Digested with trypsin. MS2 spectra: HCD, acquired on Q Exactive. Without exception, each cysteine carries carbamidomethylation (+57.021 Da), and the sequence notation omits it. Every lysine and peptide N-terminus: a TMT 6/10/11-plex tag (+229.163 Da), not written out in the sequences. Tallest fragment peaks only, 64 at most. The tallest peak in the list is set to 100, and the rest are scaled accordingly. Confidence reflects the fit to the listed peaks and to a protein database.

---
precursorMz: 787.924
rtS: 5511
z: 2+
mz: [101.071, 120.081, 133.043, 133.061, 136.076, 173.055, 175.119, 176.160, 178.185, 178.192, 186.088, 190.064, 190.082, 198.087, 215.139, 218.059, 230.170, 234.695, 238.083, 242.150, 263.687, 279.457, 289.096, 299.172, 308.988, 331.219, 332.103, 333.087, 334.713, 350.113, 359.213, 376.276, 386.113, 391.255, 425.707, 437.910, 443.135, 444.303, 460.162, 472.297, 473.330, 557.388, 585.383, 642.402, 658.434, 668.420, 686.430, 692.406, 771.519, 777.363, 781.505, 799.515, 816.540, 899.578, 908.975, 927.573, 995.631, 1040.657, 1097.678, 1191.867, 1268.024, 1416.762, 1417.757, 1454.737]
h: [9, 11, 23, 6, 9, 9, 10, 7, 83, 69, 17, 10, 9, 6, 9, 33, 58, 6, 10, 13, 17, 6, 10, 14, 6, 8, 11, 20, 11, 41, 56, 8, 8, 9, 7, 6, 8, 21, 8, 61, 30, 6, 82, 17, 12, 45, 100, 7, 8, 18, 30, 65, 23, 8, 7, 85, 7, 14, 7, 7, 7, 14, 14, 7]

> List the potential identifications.
1. EIITLQLGQCGN | 99%

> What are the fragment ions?
101.071 (immonium Q), 133.043 (immonium C(cam)), 133.061 (y1), 173.055 (y2-NH3), 186.088 (int(GQ)), 190.064 (int(CG-CO)), 190.082 (y2), 215.139 (int(IT)), 218.059 (int(CG)), 230.170 (tag ion), 242.150 (int(LQ)), 289.096 (int(QC)), 299.172 (int(QLG)), 331.219 (a1), 332.103 (y3-H2O), 333.087 (y3-NH3), 350.113 (y3), 359.213 (b1), 444.303 (a2), 460.162 (y4-H2O), 472.297 (b2), 557.388 (a3), 585.383 (b3), 658.434 (a4), 668.420 (b4-H2O), 686.430 (b4), 771.519 (a5), 781.505 (b5-H2O), 799.515 (b5), 899.578 (a6), 927.573 (b6), 1040.657 (b7), 1097.678 (b8)